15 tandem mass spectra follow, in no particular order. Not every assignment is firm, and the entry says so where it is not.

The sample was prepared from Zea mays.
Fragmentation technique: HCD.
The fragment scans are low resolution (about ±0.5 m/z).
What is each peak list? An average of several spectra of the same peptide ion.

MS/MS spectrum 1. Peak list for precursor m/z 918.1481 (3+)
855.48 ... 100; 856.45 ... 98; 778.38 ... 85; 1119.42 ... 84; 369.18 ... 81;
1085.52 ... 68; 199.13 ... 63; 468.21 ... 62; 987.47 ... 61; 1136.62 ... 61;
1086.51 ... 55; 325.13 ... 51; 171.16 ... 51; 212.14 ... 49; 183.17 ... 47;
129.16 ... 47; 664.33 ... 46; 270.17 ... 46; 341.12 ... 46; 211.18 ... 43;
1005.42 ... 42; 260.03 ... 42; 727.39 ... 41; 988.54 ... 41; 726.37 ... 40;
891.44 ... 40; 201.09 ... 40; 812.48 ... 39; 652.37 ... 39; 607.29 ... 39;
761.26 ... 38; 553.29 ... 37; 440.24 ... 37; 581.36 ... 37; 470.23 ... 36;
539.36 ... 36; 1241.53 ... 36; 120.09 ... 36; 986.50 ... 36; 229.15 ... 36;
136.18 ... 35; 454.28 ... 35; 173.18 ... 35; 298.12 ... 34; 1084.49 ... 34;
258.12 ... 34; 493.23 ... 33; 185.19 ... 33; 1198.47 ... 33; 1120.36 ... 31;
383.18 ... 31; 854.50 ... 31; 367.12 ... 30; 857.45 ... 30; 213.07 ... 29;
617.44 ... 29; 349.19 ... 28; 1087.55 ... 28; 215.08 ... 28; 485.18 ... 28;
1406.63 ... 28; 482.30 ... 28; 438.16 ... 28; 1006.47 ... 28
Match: VVLGVLAC[+57.0215]PNLPLSSINNINGNSSGDK
How sure: 99%
Modified residues: carbamidomethylation on C8
Bonds covered: 16 of 26
Identified fragments:
ion	m/z
a2	171.16
b2	199.13
b4	369.18
b5	468.21
y5	493.23
b6	581.36
y6	607.29
b12++	617.44
b7	652.37
y7	664.33
b15++ or y8-NH3	761.26
y8	778.38
b8	812.48
y9	891.44
y10	1005.42
y11	1119.42
y11 iso1	1120.36
b11	1136.62
y14	1406.63

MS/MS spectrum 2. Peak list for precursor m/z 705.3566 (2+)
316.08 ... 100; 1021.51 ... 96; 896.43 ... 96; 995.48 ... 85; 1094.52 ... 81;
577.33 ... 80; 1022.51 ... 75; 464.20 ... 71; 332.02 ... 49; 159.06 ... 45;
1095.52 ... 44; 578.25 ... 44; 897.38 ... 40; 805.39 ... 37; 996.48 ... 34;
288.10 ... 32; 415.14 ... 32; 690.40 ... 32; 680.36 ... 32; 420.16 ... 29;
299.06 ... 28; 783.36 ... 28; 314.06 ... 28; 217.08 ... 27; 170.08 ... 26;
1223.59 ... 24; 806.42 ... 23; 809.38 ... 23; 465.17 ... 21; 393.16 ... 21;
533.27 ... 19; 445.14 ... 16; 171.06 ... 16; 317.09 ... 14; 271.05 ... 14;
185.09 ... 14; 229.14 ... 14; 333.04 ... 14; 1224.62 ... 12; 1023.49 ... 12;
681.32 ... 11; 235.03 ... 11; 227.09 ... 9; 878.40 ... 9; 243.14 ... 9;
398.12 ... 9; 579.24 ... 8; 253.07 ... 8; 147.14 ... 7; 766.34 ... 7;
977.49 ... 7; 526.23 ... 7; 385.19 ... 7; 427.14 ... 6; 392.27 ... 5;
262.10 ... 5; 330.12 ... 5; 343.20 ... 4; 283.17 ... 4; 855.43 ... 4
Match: WEVVSEFIGTSR
How sure: 99%
Modified residues: none
Bonds covered: 9 of 11
Identified fragments:
ion	m/z
y2	262.10
a2	288.10
b2-NH3	299.06
b2	316.08
b3-NH3	398.12
b3	415.14
y4	420.16
y5	533.27
y6	680.36
y6 iso1	681.32
y7	809.38
y8-H2O	878.40
y8	896.43
y8 iso1	897.38
y9-H2O	977.49
y9	995.48
y9 iso1	996.48
y10	1094.52
y10 iso1	1095.52
y11	1223.59
y11 iso1	1224.62

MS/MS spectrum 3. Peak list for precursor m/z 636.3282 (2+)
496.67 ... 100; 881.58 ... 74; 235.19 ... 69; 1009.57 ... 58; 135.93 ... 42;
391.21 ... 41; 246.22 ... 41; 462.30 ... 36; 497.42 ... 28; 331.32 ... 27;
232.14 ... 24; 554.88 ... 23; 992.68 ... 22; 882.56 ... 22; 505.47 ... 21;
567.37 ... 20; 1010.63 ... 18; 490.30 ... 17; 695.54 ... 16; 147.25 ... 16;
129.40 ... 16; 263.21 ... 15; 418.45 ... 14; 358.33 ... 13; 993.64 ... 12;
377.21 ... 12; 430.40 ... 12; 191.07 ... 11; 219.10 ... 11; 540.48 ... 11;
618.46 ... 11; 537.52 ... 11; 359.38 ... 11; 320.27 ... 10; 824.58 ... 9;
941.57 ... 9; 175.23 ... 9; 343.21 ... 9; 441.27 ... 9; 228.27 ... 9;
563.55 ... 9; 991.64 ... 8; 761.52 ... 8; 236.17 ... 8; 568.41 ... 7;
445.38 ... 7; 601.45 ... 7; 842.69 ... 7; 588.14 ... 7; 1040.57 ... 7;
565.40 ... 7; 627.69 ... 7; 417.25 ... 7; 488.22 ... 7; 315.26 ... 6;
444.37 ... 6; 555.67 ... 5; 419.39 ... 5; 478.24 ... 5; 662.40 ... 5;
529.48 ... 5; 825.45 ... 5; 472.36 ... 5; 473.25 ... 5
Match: YVQGEQHVVGR
How sure: 99%
Modified residues: none
Bonds covered: 10 of 10
Identified fragments:
ion	m/z
y1	175.23
y2	232.14
a2	235.19
b2	263.21
y3	331.32
b3	391.21
y4	430.40
y8++	441.27
y9++	505.47
y10++	554.88
y5	567.37
y5 iso1	568.41
y6	695.54
y7	824.58
y8	881.58
y8 iso1	882.56
b8	941.57
y9	1009.57
y9 iso1	1010.63
b9	1040.57

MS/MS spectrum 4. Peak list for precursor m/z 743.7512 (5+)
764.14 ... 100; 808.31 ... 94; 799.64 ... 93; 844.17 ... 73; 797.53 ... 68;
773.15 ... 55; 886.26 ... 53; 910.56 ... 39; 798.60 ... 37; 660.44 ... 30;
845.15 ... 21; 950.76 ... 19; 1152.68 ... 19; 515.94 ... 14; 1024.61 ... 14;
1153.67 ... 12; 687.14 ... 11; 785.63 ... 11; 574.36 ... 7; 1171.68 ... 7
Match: YNRDVVSSHLDGGGSAAEEGVEDAFELLHEINER
How sure: 90%
Modified residues: none
Bonds covered: 9 of 33
Identified fragments:
ion	m/z
y5	660.44
b15++	773.15
y22-H2O+++	785.63
y6	797.53
y6 iso1	798.60
b16++ or y13++	808.31
b17++	844.17
y15++	886.26
y7	910.56
y16++	950.76
y9	1152.68
b10	1171.68

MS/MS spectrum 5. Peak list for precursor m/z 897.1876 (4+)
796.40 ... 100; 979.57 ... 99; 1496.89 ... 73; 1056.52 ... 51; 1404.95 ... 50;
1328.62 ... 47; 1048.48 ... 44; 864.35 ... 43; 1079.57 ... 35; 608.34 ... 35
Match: YAAVPVINGLTDYNHPC[+57.0215]QIMADALTM[+15.9949]LEHVGR
How sure: 45%
Other contenders: YAAVPVINGLTDYNHPC[+57.0215]QIM[+15.9949]ADALTMLEHVGR (15%)
The fragments leave the site open.
Identified fragments (best match):
ion	m/z
y17++	979.57
y18++	1048.48
y12	1328.62

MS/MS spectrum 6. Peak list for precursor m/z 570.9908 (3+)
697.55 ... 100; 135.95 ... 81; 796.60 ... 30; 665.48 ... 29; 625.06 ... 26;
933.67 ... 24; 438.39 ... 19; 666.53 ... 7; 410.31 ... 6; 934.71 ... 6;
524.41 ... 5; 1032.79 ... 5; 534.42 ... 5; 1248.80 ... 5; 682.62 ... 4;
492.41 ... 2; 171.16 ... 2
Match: YWLSEVHVPLNLLK
How sure: 90%
Modified residues: none
Bonds covered: 5 of 13
Identified fragments:
ion	m/z
imm Y	135.95
y11++	625.06
y6	697.55
y7	796.60
y8	933.67
y8 iso1	934.71
y9	1032.79
y11	1248.80

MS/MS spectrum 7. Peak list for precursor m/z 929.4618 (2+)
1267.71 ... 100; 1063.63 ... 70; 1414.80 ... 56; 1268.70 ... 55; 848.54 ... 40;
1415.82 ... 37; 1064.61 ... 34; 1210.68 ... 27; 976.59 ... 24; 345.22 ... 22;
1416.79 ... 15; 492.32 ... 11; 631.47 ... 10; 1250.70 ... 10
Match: VSSGLFGFSQGC[+57.0215]ITLER
How sure: 90%
Modified residues: carbamidomethylation on C12
Bonds covered: 7 of 16
Identified fragments:
ion	m/z
y5	631.47
y7	848.54
y8	976.59
y9	1063.63
y9 iso1	1064.61
y10	1210.68
y11-NH3	1250.70
y11	1267.71
y11 iso1	1268.70
y12	1414.80
y12 iso1	1415.82

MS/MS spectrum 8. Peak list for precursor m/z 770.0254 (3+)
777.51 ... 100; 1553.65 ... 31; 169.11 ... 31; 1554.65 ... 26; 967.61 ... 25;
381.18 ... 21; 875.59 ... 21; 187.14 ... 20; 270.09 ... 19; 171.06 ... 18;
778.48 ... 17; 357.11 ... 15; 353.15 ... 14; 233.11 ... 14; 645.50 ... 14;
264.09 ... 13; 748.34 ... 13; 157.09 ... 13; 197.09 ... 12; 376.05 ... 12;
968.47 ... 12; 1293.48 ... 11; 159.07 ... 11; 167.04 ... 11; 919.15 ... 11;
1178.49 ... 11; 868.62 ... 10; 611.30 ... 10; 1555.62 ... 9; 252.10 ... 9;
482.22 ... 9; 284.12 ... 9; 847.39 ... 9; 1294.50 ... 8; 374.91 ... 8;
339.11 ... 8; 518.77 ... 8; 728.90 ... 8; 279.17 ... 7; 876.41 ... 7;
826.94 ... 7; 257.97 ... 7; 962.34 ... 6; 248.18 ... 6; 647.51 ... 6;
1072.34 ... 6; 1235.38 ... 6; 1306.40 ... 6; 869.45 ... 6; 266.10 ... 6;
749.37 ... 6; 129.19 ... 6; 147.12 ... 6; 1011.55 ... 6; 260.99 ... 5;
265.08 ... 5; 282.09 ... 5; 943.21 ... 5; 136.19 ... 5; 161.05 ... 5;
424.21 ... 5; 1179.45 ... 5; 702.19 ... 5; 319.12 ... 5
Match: VSTSPSPVPYDTDDVHEYATK
How sure: 99%
Modified residues: none
Bonds covered: 17 of 20
Identified fragments:
ion	m/z
y1-H2O	129.19
imm Y	136.19
y1	147.12
a2	159.07
b2-H2O	169.11
b2	187.14
y2	248.18
b3-H2O	270.09
y3	319.12
b4-H2O	357.11
y7++	424.21
y4	482.22
y13+++	518.77
y5	611.30
y17+++	645.50
y11++	647.51
y12++	728.90
y6	748.34
y6 iso1	749.37
y13++	777.51
y14++	826.94
y7	847.39
y15++	875.59
y16++	919.15
y8	962.34
y17++	967.61
y10	1178.49
y10 iso1	1179.45
y11	1293.48
y11 iso1	1294.50
y13	1553.65
y13 iso1	1554.65

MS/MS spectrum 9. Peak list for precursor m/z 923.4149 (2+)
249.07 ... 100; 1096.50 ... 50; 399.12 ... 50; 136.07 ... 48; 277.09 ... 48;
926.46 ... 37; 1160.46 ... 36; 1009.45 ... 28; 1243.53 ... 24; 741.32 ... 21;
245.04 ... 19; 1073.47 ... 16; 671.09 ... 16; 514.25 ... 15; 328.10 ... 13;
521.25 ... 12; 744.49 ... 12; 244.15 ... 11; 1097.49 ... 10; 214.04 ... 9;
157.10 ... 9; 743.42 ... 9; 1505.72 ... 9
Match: YIFDFSM[+15.9949]ANDQVSHR
How sure: 90%
Modified residues: oxidation on M7
Bonds covered: 6 of 14
Protein match: DNA-directed RNA polymerase subunit beta'' (rpoC2, P16025)
Organism: Zea mays
Identified fragments:
ion	m/z
y1-H2O	157.10
a2	249.07
b2	277.09
y3	399.12
b4-H2O	521.25
y6	741.32
y8	926.46
y9	1073.47
y10	1160.46

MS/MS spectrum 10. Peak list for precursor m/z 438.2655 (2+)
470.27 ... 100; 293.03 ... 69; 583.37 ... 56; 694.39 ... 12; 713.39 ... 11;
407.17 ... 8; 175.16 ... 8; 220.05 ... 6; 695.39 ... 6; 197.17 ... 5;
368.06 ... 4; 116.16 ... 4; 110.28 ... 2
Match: YELPIIK
How sure: 90%
Modified residues: none
Bonds covered: 2 of 6
Identified fragments:
ion	m/z
b2	293.03
y4	470.27
y5	583.37
y6-H2O	694.39

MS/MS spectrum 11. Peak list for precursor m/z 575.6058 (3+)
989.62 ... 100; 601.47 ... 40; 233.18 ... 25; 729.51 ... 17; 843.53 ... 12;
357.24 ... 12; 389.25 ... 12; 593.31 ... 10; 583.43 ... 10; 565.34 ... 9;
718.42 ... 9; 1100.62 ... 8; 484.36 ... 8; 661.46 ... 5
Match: YAGNDSQPYQGFIHK
How sure: 60%
Identified fragments:
ion	m/z
b4-NH3	389.25
y5-H2O	583.43
y5	601.47
b7-H2O	718.42
y6	729.51
y8	989.62
y9-NH3	1100.62

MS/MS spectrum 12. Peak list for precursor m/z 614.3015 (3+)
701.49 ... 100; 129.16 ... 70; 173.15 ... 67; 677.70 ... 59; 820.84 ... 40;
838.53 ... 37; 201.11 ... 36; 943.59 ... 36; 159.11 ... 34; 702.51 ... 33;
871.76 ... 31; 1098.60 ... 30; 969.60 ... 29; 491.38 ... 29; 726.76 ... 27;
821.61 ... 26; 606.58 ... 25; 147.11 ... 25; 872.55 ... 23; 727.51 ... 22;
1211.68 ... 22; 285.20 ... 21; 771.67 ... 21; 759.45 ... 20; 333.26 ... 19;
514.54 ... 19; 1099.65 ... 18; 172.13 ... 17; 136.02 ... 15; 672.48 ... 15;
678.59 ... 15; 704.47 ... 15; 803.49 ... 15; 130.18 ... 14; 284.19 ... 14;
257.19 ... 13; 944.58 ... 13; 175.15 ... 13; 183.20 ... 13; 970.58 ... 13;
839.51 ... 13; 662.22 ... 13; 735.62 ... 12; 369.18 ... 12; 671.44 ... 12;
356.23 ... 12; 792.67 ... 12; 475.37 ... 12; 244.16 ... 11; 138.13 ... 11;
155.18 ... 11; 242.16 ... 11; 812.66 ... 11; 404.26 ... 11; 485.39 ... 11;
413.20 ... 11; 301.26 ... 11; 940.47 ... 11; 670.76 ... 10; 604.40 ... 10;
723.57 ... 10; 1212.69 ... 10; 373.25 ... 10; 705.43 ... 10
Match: VTGNEELEMHPISAWK
How sure: 99%
Modified residues: none
Bonds covered: 15 of 15
Identified fragments:
ion	m/z
y1-H2O	129.16
y1	147.11
imm W	159.11
a2	173.15
b2-H2O	183.20
b2	201.11
y2	333.26
y3	404.26
y8++	485.39
y4	491.38
y5	604.40
y10++	606.58
y11++	670.76
y6	701.49
y6 iso1	702.51
y12++	735.62
y13++	792.67
y14++	820.84
y7	838.53
y7 iso1	839.51
y15++	871.76
y8	969.60
y8 iso1	970.58
y9	1098.60
y9 iso1	1099.65
y10	1211.68
y10 iso1	1212.69

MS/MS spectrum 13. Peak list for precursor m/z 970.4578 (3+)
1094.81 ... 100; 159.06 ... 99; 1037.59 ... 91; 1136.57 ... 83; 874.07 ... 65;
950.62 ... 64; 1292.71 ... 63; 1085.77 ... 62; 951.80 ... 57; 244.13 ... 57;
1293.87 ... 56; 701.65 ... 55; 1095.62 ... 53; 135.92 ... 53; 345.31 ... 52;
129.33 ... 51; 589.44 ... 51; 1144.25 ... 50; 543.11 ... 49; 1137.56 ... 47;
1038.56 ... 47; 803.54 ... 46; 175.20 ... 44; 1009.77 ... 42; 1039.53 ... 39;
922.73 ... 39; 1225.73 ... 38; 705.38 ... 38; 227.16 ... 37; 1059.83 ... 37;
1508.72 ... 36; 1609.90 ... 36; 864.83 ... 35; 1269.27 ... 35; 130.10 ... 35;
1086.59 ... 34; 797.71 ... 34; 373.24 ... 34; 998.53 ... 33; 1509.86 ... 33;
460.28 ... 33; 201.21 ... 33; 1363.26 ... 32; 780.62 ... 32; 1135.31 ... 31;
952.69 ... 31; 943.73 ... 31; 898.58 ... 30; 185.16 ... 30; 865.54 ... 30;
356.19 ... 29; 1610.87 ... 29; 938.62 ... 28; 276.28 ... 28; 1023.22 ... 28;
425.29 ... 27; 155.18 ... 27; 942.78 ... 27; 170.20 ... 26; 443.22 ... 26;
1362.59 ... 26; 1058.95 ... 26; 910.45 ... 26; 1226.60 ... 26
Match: WGESYVAVDGVHTTDGVVSFVDEDAVR
How sure: 99%
Modified residues: none
Bonds covered: 18 of 26
Identified fragments:
ion	m/z
imm Y	135.92
imm W	159.06
y1	175.20
b2	244.13
y3	345.31
b3-NH3	356.19
b3	373.24
y4-NH3 or b4-NH3	443.22
y4 or b4	460.28
y5	589.44
b13++	701.65
y7	803.54
y16++	874.07
y8	950.62
y19++	1009.77
y9	1037.59
y9 iso1	1038.56
y20++	1058.95
y21++	1094.81
y10	1136.57
y10 iso1	1137.56
y22++	1144.25
y23++ or b23++	1225.73
y24++	1269.27
y12	1292.71
y12 iso1	1293.87
y26++	1362.59
y14	1508.72
y14 iso1	1509.86
y15	1609.90
y15 iso1	1610.87

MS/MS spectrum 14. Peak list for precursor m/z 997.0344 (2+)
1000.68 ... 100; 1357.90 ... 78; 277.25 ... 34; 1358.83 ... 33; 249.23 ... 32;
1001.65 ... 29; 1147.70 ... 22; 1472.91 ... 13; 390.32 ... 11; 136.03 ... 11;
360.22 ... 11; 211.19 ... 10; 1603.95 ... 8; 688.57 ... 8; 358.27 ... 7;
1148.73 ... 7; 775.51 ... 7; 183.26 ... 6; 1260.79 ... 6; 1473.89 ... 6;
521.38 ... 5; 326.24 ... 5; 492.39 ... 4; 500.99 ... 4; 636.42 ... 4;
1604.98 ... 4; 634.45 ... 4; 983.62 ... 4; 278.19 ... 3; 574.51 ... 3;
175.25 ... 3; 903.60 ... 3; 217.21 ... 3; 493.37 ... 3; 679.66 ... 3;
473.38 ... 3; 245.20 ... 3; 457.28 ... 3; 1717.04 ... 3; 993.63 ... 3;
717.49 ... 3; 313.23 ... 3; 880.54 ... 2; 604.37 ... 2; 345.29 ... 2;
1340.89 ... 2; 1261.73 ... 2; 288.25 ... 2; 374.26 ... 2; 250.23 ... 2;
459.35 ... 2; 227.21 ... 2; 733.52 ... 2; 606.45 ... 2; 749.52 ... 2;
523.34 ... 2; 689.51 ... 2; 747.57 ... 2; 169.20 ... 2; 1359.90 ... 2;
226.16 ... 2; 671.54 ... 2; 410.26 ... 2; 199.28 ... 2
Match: YIIMDPLFPQSPVGFIR
How sure: 99%
Modified residues: none
Bonds covered: 13 of 16
Identified fragments:
ion	m/z
y1	175.25
a2	249.23
b2	277.25
y2	288.25
b3	390.32
y4	492.39
y9++	500.99
b4	521.38
b5	636.42
y12++	679.66
y6	688.57
y6 iso1	689.51
b6	733.52
y7	775.51
y8	903.60
y9-NH3	983.62
b8	993.63
y9	1000.68
y9 iso1	1001.65
y10	1147.70
y10 iso1	1148.73
y11	1260.79
y11 iso1	1261.73
y12-NH3	1340.89
y12	1357.90
y12 iso1	1358.83
y13	1472.91
y14	1603.95
y14 iso1	1604.98
y15	1717.04

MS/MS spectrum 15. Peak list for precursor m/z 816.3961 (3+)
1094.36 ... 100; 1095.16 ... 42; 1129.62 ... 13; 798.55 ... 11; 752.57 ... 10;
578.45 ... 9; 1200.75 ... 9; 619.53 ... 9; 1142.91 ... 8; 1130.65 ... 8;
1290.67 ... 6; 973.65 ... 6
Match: YPPSRPSQGGYGAYNAYISAATR
How sure: 60%
Identified fragments:
ion	m/z
b15++	798.55
y21++	1094.36
y10	1129.62
y10 iso1	1130.65
y22++	1142.91
y11	1200.75
a13	1290.67